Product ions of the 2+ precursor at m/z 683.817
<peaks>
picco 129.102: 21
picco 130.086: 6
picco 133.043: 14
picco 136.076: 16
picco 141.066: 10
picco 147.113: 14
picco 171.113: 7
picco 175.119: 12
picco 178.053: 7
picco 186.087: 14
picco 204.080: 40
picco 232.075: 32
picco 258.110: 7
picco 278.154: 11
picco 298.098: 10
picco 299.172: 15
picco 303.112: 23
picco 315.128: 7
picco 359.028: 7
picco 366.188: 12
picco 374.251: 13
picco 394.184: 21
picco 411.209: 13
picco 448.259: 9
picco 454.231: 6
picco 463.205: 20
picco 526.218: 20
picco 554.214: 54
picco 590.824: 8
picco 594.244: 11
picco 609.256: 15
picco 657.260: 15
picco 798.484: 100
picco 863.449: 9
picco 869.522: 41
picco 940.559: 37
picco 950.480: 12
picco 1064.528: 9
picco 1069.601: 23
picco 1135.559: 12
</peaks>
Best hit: C[Carbamidomethyl]AANSGMNIAVMK, 99%
Bond coverage: 7 of 12; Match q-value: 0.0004; Source protein: C1q domain-containing protein (LOC127368403, A0A8C4E9R9); Organism: Dicentrarchus labrax; Neutral mass: 1365.619 Da; Residues whose order the peaks leave open: C1-A2, G6-I9, A10-V11
Fragment annotation:
129.10	y(1)-H2O
130.09	y(1)-NH3
133.04	a(1)
147.11	y(1)
204.08	a(2)
232.08	b(2)
278.15	y(2)
299.17	int NIA
303.11	b(3)
448.26	y(4)
863.45	y(8)
950.48	y(9)
1064.53	y(10)
1135.56	y(11)

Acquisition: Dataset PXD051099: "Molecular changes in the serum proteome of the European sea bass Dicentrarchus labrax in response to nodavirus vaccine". Species sampled: Dicentrarchus labrax. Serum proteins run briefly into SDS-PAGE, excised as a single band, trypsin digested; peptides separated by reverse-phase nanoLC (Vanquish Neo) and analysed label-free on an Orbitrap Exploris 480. The sample: material: blood serum. The protease used was trypsin. The data come from Orbitrap Exploris 480.